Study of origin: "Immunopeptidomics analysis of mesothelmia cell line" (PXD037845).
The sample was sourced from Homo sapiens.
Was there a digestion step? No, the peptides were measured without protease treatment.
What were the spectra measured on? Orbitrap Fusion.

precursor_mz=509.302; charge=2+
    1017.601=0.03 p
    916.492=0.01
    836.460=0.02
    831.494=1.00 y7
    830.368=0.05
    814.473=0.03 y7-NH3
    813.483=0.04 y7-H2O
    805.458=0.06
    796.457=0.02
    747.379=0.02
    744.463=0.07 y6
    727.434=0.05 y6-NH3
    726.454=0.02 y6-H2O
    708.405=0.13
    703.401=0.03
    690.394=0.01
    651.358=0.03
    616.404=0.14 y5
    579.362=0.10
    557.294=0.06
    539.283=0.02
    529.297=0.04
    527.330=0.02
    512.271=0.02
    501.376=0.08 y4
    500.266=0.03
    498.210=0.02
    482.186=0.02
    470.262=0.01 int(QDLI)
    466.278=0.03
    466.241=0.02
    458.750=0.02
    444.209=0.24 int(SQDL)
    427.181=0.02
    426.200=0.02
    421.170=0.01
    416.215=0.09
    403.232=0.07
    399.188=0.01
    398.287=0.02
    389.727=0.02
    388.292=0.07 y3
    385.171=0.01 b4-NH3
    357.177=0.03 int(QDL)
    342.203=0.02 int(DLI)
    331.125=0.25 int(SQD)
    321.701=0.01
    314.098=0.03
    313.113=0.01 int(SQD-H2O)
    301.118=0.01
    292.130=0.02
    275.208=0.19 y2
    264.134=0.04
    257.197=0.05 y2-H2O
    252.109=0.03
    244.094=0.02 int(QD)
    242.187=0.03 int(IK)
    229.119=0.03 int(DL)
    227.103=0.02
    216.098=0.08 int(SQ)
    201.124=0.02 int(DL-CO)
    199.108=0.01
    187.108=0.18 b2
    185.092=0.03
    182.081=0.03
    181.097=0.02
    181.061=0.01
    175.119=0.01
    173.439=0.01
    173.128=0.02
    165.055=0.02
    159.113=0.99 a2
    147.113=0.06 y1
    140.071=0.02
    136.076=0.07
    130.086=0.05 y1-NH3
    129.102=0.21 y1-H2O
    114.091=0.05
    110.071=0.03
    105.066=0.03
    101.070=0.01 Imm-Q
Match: SVSQDLIKK
Match confidence: almost certain
Modified residues: none
Calculated mass: 1016.5866 Da
Intensity explained: 72%
Source protein: LIM and calponin homology domains-containing protein 1 (LIMCH1, Q9UPQ0)
Residues: 377-385
Order not shown by the fragments: S1-V2